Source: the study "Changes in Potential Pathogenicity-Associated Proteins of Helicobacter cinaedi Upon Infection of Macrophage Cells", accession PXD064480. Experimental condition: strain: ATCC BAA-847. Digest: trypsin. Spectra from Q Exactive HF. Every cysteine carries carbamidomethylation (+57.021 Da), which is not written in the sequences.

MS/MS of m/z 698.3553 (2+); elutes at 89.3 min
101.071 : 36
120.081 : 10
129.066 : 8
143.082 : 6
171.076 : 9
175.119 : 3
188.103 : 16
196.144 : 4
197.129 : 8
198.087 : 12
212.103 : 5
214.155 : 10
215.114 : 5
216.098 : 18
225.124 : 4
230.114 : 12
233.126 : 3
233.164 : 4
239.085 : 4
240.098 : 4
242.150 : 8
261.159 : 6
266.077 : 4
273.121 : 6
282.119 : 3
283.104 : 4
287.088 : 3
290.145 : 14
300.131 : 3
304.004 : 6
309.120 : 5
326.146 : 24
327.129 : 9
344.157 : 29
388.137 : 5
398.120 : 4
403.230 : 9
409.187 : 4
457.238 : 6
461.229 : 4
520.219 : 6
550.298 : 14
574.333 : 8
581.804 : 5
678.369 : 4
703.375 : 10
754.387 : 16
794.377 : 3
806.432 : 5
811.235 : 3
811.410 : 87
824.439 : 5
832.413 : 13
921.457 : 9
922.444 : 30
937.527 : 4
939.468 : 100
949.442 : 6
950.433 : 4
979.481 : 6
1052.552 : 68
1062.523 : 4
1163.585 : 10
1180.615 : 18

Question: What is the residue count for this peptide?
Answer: Its length is 12 residues.

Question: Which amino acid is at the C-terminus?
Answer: Aspartate (D).

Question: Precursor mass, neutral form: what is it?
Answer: 1394.696 Da, where the mass equals 2 times (m/z − 1.00728).

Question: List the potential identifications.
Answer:
  NTQIQGGFFIRD [0.99]

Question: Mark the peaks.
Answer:
ion	m/z
Imm-Q	101.07
Imm-F	120.08
a2	188.10
b2-H2O	198.09
internal TQ-H2O	212.10
internal QI-CO	214.16
b2	216.10
internal TQ	230.11
internal FI-CO	233.16
internal QI	242.15
internal FI	261.16
y2-NH3	273.12
y2	290.15
b3-H2O	326.15
b3-NH3	327.13
b3	344.16
y3	403.23
internal GGFF	409.19
b4	457.24
y8-H2O++	461.23
y4	550.30
y10-H2O++	581.80
y6	754.39
y7-NH3	794.38
y7	811.41
y8-H2O	921.46
y8-NH3	922.44
y8	939.47
y9	1052.55
y10-NH3	1163.59
y10	1180.62

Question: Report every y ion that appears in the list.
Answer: y2, y3, y4, y6, y7, y8, y9 and y10.

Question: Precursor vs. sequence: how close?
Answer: The expected m/z is 698.3544, making the error +1.3 ppm.

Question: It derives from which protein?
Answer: Probable endolytic peptidoglycan transglycosylase RlpA (rlpA, A0ABN0B926), residues 293 to 304.